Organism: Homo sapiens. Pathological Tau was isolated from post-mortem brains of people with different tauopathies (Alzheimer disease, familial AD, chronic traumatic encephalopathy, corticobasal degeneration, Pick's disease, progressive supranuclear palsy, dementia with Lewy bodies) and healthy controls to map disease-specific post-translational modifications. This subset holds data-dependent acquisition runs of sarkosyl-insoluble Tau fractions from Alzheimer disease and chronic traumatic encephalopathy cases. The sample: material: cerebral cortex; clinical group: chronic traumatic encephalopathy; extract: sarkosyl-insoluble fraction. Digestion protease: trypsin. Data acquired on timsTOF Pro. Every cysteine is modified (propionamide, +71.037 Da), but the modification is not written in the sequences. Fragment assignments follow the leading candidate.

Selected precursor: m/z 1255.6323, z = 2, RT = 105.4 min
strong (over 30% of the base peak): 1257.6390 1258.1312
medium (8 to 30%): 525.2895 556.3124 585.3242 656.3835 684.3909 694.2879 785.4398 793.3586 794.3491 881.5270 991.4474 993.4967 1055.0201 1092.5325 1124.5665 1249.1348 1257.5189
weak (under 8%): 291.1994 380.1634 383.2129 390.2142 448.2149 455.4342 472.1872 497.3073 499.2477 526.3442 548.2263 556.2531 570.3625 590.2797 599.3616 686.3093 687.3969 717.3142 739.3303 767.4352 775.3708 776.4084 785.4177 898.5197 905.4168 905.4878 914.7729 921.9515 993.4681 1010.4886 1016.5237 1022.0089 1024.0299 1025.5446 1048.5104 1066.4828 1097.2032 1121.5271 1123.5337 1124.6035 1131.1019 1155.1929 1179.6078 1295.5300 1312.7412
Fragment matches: y7 at 793.3586; y6 at 694.2879; b7 at 684.3909; b8 at 785.4398; b6 at 585.3242; b9 at 898.5197; y9 at 993.4681; b8-H2O at 767.4352; y5-H2O at 548.2263
Rank 1: GVIESVVTIEDDFITVVQTTTDE
Certainty: 0.90
Mods: none | Chemical formula: C109H176N24O43 | Theoretical neutral mass: 2509.2323 Da | Mass error: +7.1 ppm | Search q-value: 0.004 | Source protein: Microtubule-associated protein 2 (MAP2, P11137) | Location: 1279-1301 | Peptide ends: one end was not made by the enzyme | Order not shown by the fragments: G1-V6, E10-I14, T15-V16, Q18-E23